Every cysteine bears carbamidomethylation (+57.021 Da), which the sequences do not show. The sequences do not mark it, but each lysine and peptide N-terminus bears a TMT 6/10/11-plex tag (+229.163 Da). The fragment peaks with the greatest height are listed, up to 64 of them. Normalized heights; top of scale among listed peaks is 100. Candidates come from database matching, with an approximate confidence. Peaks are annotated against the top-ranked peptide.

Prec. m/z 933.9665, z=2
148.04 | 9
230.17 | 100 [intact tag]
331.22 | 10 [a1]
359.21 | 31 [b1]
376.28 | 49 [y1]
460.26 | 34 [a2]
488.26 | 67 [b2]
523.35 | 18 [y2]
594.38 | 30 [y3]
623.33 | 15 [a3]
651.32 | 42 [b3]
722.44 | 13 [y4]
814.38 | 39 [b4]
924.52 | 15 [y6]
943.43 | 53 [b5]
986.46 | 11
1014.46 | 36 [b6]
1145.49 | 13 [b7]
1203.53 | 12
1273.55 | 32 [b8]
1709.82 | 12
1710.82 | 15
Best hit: EEYYEAMQAFK (confidence 99%)
Error: -4.9 ppm; Matched intensity: 91%; Bond coverage: 10 of 10; Observed mass: 1865.918 Da

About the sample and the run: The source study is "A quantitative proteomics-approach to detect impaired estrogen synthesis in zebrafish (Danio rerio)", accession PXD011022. This one is from Danio rerio. Sample conditions: material: testis; time: 21 days exposure. Proteolysis was carried out with trypsin. Source instrument: Q Exactive.